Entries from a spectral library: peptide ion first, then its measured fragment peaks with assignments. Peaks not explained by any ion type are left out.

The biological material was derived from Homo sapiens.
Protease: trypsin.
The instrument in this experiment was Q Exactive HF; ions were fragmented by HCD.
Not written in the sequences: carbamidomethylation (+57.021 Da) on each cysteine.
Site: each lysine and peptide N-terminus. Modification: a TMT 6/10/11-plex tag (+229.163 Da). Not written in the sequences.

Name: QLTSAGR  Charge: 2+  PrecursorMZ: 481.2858
112.087 / 9 immonium R-NH3; 158.092 / 21 y1-NH3; 175.119 / 33 y1;
215.114 / 6 y2-NH3; 230.170 / 100 whole tag; 286.151 / 3 y3-NH3;
303.177 / 2 y3; 330.234 / 9 a1; 358.229 / 22 b1;
390.210 / 4 y4; 471.314 / 13 b2; 491.258 / 5 y5;
544.366 / 30 a3; 572.361 / 10 b3; 604.344 / 8 y6;
631.397 / 24 a4; 641.381 / 7 b4-H2O; 659.392 / 9 b4;
712.422 / 2 b5-H2O
Match probability: 98%

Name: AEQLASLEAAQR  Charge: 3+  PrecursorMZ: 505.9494
112.087 / 2 immonium R-NH3; 115.087 / 3 internal AA-CO; 141.066 / 1 internal AS-H2O;
143.082 / 2 internal AA; 157.108 / 1 y1-H2O; 158.092 / 6 y1-NH3;
159.076 / 2 internal AS; 173.092 / 2 internal EA-CO; 173.128 / 19 internal SL-CO;
175.119 / 23 y1; 183.076 / 3 internal EA-H2O; 183.113 / 2 internal SL-H2O;
185.128 / 1 internal LA; 200.103 / 5 internal AQ; 201.087 / 3 internal EA;
201.123 / 7 internal SL; 215.139 / 3 internal LE-CO; 230.170 / 11 whole tag;
243.134 / 4 internal LE; 254.113 / 2 internal EAA-H2O; 271.140 / 3 internal AAQ;
272.124 / 1 internal EAA; 273.212 / 5 a1; 286.151 / 10 y2-NH3;
301.207 / 14 b1; 303.177 / 5 y2; 314.171 / 2 internal LEA;
330.166 / 3 internal SLE; 357.188 / 5 y3-NH3; 374.214 / 9 y3;
401.203 / 2 internal ASLE; 402.255 / 6 a2; 428.225 / 4 y4-NH3;
430.250 / 44 b2; 445.251 / 32 y4; 530.313 / 20 a3;
540.298 / 1 b3-H2O; 541.282 / 2 b3-NH3; 556.284 / 6 y5-H2O;
557.267 / 2 y5-NH3; 558.308 / 100 b3; 574.294 / 30 y5;
643.397 / 10 a4; 654.365 / 2 b4-NH3; 671.392 / 32 b4;
687.378 / 10 y6; 714.434 / 2 a5; 742.429 / 12 b5;
756.399 / 2 y7-H2O; 774.410 / 25 y7; 801.466 / 2 a6;
811.450 / 14 b6-H2O; 827.436 / 3 y8-H2O; 829.461 / 6 b6;
845.447 / 8 y8
Match probability: 99%

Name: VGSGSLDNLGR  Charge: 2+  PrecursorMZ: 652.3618
112.087 / 7 immonium R-NH3; 158.092 / 16 y1-NH3; 173.129 / 2 internal SL-CO;
175.119 / 26 y1; 183.113 / 3 internal SL-H2O; 200.139 / 8 internal NL-CO;
201.123 / 2 internal SL; 215.114 / 10 y2-NH3; 228.134 / 5 internal NL;
229.118 / 3 internal LD; 230.077 / 4 internal DN; 230.170 / 100 whole tag;
232.140 / 5 y2; 301.243 / 20 a1; 328.198 / 3 y3-NH3;
329.238 / 14 b1; 343.161 / 3 internal LDN; 345.225 / 5 y3;
386.260 / 5 b2; 430.193 / 2 internal SLDN; 442.241 / 13 y4-NH3;
445.297 / 3 a3; 459.267 / 52 y4; 473.292 / 5 b3;
530.314 / 9 b4; 557.269 / 2 y5-NH3; 574.294 / 3 y5;
589.351 / 6 a5; 599.335 / 6 b5-H2O; 617.346 / 23 b5;
687.378 / 3 y6; 702.435 / 3 a6; 730.429 / 7 b6;
774.409 / 2 y7; 831.432 / 4 y8; 845.457 / 33 b7;
918.464 / 5 y9; 931.504 / 2 a8; 957.476 / 3 y10-H2O;
958.457 / 2 y10-NH3; 959.501 / 17 b8; 975.486 / 20 y10
Match probability: 99%